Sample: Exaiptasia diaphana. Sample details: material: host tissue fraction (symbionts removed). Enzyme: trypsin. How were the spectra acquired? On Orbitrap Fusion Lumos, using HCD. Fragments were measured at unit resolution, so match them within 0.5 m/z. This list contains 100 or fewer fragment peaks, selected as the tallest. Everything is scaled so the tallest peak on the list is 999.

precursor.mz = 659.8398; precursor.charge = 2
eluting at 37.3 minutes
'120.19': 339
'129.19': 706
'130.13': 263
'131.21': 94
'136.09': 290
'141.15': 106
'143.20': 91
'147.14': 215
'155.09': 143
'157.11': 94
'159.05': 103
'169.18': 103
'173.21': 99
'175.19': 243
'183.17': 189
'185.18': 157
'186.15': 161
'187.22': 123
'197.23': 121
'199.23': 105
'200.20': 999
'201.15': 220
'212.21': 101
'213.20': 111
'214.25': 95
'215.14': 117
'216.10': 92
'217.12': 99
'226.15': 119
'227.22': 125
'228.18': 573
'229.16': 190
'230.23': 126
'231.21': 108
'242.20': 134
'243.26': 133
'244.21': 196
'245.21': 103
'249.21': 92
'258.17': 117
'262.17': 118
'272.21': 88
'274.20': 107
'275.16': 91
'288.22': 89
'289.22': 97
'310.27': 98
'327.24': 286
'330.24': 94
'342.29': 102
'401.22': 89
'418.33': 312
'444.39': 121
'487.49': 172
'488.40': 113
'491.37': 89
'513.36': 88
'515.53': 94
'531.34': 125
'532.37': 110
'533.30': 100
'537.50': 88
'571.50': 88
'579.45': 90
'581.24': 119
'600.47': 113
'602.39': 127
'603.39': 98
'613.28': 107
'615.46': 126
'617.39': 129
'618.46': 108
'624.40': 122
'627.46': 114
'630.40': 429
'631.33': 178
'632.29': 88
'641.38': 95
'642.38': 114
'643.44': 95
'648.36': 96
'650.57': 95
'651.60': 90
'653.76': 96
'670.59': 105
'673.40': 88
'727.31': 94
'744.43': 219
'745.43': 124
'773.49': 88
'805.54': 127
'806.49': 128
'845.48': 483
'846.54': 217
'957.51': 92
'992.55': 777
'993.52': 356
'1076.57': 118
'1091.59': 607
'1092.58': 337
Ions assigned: imm(F) at 120.19, y1 at 175.19, a2 at 200.20, b2 at 228.18, y2 at 274.20, b3-NH3 at 310.27, b3 at 327.24, y4 at 418.33, y5 at 533.30, y6 at 630.40, y6 M+1 at 631.33, y7 at 744.43, y7 M+1 at 745.43, y8 at 845.48, y8 M+1 at 846.54, y9 at 992.55, y9 M+1 at 993.52, y10 at 1091.59, y10 M+1 at 1092.58
Best hit: NIVFTNPDGSVR (0.99)
Modified residues: none
Formula: C57H91N17O19
Bonds covered: 9 of 11
Source protein: Malate synthase (A0A913XKK7)
Position in protein: 139-150